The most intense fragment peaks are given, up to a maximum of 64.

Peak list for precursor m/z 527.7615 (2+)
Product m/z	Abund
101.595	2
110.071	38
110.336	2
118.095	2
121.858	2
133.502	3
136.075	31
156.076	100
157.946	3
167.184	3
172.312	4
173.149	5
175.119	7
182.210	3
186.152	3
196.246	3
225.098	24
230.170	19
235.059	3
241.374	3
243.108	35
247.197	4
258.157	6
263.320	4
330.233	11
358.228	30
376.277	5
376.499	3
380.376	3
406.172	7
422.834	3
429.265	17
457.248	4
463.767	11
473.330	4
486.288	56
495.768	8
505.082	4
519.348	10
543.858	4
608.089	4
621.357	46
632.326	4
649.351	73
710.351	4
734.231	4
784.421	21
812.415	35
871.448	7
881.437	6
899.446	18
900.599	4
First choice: [TMT6plex]-QAGYYSH (confidence 99%)
Modifications: a TMT 6/10/11-plex tag on the N-terminus
Matched intensity: 81%
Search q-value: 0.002
Protein match: Vacuolar protein sorting-associated protein 11 homolog (VPS11, A0A8C0MA69)
Position in protein: 495-501
Taxon: Canis lupus
Observed mass: 1053.508 Da
Cleavage: one end was not made by the enzyme
Order not fixed by the main ion series: none
Fragment ions: y1 (156.08), b4 (649.35), b3 (486.29), a4 (621.36), imm(H) (110.07), y2 (243.11), b5 (812.42), imm(Y) (136.08), b1 (358.23), y2-H2O (225.10), a5 (784.42), whole tag (230.17), b6 (899.45), b2 (429.27), a1 (330.23), a6 (871.45), y3 (406.17), b6-H2O (881.44), b4-NH3 (632.33)

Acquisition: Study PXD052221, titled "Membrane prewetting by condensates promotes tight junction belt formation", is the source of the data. This sample is of Canis lupus familiaris origin. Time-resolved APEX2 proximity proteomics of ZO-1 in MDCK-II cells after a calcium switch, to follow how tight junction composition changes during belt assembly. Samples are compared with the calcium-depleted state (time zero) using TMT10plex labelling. APEX2 biotin-phenol labelling, SP3 digestion with trypsin, TMT10plex labelling, high-pH fractionation into 6 fractions, nanoLC on Orbitrap Fusion Lumos, data-dependent acquisition. Recorded for this sample: strain: MDCK-II. The digest was prepared with trypsin. Spectra from Orbitrap Fusion Lumos.